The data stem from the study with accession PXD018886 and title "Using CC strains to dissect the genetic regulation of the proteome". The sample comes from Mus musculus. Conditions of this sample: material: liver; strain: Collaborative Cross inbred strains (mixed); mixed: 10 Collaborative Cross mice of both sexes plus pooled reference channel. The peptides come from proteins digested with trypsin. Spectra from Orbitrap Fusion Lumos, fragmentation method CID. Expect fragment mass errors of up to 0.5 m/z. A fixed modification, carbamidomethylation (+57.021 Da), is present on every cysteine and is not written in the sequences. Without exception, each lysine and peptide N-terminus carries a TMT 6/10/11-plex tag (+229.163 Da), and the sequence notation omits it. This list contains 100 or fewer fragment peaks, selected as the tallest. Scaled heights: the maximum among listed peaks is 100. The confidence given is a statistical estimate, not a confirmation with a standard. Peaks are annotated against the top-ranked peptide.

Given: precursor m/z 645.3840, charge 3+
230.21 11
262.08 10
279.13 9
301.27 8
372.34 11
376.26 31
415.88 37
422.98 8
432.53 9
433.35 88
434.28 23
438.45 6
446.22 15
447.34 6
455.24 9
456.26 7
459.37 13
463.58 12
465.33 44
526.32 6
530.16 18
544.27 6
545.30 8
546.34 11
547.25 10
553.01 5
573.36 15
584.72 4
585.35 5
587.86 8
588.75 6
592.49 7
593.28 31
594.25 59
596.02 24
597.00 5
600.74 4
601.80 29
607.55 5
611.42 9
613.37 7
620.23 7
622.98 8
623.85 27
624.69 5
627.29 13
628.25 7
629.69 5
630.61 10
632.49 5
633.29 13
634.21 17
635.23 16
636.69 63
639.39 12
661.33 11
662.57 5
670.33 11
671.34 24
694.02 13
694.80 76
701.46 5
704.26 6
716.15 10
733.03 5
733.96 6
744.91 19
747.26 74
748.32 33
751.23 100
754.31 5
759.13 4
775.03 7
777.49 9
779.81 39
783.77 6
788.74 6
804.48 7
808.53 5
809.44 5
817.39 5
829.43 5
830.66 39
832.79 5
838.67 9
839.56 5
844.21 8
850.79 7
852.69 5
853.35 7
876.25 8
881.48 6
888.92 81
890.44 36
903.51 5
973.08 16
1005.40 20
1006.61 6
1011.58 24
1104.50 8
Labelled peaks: 376.26: y1 +K, 830.66: y3 +PK, 465.33: y4++ +V, 530.16: y5++ +E, 622.98: y6++ +W, 671.34: y7++ +P, 744.91: y8++ +F, 809.44: y9++ +E, 446.22: b2 +SE, 593.28: b3 +F, 1005.40: b6 +PWE, 1104.50: b7 +V, 601.80: b8++ +P, 779.81: b9++ +K, 415.88: y6+++ or y3++, 639.39: precursor-H2O+++
Top hit: SEFPWEVPKK
Chance of being right: 0.99
Not ruled out: -
Molecular formula: C84[13C]12H147N16[15N]3O22
Calculated mass: 1933.1282 Da
Precursor error: +1.0 ppm
Cleavages seen: 9 of 9
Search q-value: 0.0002
Protein: S-adenosylmethionine synthase isoform type-1 (Mat1a, Q91X83)
Taxon: Mus musculus
Neutral mass: 1933.130 Da